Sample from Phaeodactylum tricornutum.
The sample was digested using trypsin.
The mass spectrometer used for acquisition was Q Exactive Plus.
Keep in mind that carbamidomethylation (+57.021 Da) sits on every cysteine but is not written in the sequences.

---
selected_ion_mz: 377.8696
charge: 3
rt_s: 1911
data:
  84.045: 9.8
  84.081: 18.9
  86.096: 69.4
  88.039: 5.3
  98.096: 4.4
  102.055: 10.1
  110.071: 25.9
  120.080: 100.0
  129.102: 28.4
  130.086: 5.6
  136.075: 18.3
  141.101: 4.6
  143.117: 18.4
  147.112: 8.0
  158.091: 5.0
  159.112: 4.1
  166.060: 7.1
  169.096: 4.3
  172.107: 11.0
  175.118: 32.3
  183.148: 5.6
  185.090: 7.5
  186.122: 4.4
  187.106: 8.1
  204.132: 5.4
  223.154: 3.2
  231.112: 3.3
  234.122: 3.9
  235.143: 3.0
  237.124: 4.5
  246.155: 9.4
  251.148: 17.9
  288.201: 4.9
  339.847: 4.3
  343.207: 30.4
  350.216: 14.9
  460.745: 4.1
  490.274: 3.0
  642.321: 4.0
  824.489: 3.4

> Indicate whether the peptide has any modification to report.
None to report.

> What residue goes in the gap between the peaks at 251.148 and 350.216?
gap=99.068; residue=valine (V); residue mass=99.068

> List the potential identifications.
{"IHVYEFPAR": "99%"}

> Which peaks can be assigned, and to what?
84.045 imm(E-H2O) | 86.096 imm(L/I) | 102.055 imm(E) | 110.071 imm(H) | 120.080 imm(F) | 136.075 imm(Y) | 141.101 internal PA-CO | 158.091 y1-NH3 | 169.096 internal PA | 172.107 y3 2+ | 175.118 y1 | 223.154 a2 | 237.124 y4-NH3 2+ | 246.155 y2 | 251.148 b2 | 343.207 y3 | 350.216 b3 | 490.274 y4 | 642.321 b5

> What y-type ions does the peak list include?
y1, y2, y3 and y4.

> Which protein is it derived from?
Apyrase (PTTT1_LOCUS17565, A0A8J9X5Q1), residues 71 to 79.